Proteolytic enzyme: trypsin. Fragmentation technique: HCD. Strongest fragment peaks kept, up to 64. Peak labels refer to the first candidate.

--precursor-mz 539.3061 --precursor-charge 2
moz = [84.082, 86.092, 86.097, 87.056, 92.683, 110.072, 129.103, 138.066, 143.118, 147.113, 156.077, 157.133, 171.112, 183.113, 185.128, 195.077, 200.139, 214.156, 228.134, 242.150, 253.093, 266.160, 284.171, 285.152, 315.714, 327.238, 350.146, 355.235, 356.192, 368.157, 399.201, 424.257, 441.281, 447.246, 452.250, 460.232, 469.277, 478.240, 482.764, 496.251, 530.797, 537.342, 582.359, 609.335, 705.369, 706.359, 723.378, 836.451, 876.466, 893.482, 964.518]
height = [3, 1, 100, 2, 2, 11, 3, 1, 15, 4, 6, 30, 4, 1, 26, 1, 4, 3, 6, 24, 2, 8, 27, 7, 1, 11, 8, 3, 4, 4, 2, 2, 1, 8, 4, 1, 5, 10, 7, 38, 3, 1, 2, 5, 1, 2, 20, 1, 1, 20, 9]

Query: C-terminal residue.
K = lysine.

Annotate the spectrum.
84.08 K-NH3 immonium, 86.10 L/I immonium, 87.06 N immonium, 110.07 H immonium, 129.10 y1-H2O, 143.12 GI-CO internal, 147.11 y1, 157.13 a2, 171.11 GI internal, 185.13 b2, 200.14 IN-CO internal, 214.16 a3, 228.13 IN internal, 242.15 b3, 253.09 DH internal, 266.16 y2-H2O, 284.17 y2, 327.24 a4, 350.15 PDH internal, 355.24 b4, 356.19 AGIN internal, 399.20 y3, 441.28 a5, 447.25 y8++, 452.25 b5-NH3, 469.28 b5, 478.24 y4-H2O, 482.76 y9++, 496.25 y4, 530.80 precursor-NH3++, 582.36 b6, 609.34 y5, 705.37 y6-H2O, 723.38 y6, 893.48 y8, 964.52 y9

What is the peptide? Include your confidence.
IAGINIPDHK, 0.99

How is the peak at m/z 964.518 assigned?
m/z 964.518 is due to y9, that is, the last 9 residues (AGINIPDHK), charge 1+.

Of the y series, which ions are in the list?
y1, y2, y3, y4, y5, y6, y8 and y9.

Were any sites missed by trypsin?
No site was missed.